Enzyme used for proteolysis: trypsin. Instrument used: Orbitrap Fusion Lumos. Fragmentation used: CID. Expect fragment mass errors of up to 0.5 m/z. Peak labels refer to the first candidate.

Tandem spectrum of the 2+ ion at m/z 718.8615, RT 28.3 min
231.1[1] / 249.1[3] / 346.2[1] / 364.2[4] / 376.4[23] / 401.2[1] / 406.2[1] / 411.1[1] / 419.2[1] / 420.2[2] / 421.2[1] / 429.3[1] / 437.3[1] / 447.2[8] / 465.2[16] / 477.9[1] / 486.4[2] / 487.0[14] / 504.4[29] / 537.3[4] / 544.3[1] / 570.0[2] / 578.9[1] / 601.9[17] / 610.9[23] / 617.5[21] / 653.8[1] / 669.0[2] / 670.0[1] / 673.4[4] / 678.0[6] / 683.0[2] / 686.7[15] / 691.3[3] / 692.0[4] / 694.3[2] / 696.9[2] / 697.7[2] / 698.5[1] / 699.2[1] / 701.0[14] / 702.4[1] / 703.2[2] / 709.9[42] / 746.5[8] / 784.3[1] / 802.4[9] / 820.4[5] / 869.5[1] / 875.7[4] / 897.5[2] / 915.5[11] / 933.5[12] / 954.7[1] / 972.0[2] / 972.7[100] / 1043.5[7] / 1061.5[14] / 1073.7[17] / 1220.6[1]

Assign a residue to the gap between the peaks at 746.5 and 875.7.
A gap of 129.2 fits glutamate (E), residue mass 129.0.

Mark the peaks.
972.7 y6
709.9 precursor-H2O 2+
504.4 y2
610.9 y8 2+
376.4 y1
617.5 y3
1073.7 y7
601.9 y8-H2O 2+
465.2 b4
487.0 y6 2+
1061.5 b9
933.5 b8
915.5 b8-H2O
802.4 b7-H2O
746.5 y4
447.2 b4-H2O
1043.5 b9-H2O
820.4 b7
537.3 y7 2+
364.2 b3
673.4 b6-H2O
875.7 y5
691.3 b6

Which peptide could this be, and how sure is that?
  SEM(+15.99)TPEELQK(+229.16) (prob. 0.99)

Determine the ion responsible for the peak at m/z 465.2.
m/z 465.2, ion b4, the first 4 residues (SEMT), charge 1+.

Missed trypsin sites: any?
No.

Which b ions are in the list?
b3, b4, b6, b7, b8 and b9.

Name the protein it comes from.
Small nuclear ribonucleoprotein Sm D2 (SNRPD2, P62316), residues 9 to 18.